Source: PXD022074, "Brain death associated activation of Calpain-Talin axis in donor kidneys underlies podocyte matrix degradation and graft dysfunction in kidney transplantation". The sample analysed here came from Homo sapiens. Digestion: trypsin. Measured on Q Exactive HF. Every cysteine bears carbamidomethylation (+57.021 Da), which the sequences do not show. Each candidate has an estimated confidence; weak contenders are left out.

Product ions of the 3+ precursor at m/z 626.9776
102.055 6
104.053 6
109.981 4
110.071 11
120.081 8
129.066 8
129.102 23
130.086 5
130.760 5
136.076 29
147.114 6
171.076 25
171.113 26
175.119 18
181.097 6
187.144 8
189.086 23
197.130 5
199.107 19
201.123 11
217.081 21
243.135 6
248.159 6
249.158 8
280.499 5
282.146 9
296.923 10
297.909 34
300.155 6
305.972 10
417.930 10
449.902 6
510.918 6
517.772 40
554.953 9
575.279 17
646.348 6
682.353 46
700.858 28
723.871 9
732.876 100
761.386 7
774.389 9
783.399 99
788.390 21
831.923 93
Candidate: TDPTTLTDEEINRFAR, 90%
Theoretical neutral mass: 1877.9119 Da | Matched intensity: 66% | Backbone bonds with an ion: 7 of 15 | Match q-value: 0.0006 | Protein: C-1-tetrahydrofolate synthase, cytoplasmic (MTHFD1, P11586) | Location: 505-520 | Measured neutral mass: 1877.911 Da
Fragment matches:
y12 2+: 732.876
y13 2+: 783.399
y14 2+: 831.923
y11 2+: 682.353
y8 2+: 517.772
internal PT-CO: 171.113
a2: 189.086
b2: 217.081
internal PT: 199.107
y1: 175.119
y9 2+: 575.279
internal PTT-H2O: 282.146
y12-H2O 2+: 723.871
y13-H2O 2+: 774.389
y14 3+: 554.953
immonium F: 120.081
internal PTT: 300.155
y5-NH3: 646.348
internal EI: 243.135
immonium E: 102.055
internal PT-H2O: 181.097